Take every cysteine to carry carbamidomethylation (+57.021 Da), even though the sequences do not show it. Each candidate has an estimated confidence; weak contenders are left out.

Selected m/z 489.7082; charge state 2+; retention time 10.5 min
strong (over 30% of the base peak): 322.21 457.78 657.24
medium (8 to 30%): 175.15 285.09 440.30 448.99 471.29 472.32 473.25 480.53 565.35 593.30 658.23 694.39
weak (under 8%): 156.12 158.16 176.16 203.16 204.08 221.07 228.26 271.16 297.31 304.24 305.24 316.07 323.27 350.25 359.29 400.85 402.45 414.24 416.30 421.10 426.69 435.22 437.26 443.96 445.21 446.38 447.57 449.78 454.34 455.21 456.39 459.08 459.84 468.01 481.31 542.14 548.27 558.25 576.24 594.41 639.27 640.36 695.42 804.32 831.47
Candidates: {"M(+15.99)HEQDFR": "99%"}
Modified residues: oxidation on M1 | Monoisotopic mass: 977.4025 Da | Error: -0.7 ppm | Matched intensity: 59% | Protein: Uncharacterized protein (NWMN_0647, A0A0H3K6N5) | Residues: 1-7 | Residues whose order the peaks leave open: none
Peak identities: {"y1+": 175.15, "b2+": 285.09, "y2+": 322.21, "b3+": 414.24, "y6++": 416.30, "y3+": 437.26, "precursor-H2O++": 480.53, "y4+": 565.35, "b5+": 657.24, "b5+ isotope": 658.23, "y5+": 694.39, "y5+ isotope": 695.42, "y6+": 831.47}

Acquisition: organism=Staphylococcus aureus subsp. aureus str. Newman. Sample details: strain: Newman; material: cells; medium: chemically defined medium without methionine; treatment: methionine addition after methionine deprivation; dose: 10 mM methionine; time: 60 min after methionine addition; method: Orbitrap Elite, label-free. Proteolysis: trypsin. Fragment ions were generated by CID. Fragment tolerance: 0.5 m/z.